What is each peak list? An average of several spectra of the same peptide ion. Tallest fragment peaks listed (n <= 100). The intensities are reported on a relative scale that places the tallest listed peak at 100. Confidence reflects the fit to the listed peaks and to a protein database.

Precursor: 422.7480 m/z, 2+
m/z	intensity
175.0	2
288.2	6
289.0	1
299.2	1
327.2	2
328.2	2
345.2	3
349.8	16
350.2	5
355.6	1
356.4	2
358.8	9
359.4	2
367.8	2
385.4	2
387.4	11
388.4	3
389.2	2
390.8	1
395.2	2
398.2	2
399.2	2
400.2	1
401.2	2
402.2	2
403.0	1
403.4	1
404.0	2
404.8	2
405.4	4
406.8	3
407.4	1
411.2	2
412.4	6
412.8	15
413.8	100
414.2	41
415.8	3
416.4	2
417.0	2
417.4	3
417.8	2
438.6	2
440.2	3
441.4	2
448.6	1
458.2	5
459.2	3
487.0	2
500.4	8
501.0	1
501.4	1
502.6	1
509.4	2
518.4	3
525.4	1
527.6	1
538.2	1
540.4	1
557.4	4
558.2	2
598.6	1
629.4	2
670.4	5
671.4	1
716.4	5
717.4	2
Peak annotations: 175.0 (y1), 288.2 (y2), 387.4 (y3), 500.4 (y4), 716.4 (y6), 358.8 (y6 2+), 345.2 (b4), 458.2 (b5), 557.4 (b6), 670.4 (b7), 349.8 (y6-H2O 2+), 440.2 (b5-H2O), 413.8 (parent-H2O 2+), 388.4 (y3 isotope), 671.4 (b7 isotope), 717.4 (y6 isotope)
Hits:
1. GASEIVLR | 0.99
Modifications: none
Matched intensity: 55%
Stretches of unproven order: G1-A2, S3-E4

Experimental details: The sample was prepared from Danio rerio. MS/MS fragmentation: CID. Expect fragment mass errors of up to 0.5 m/z.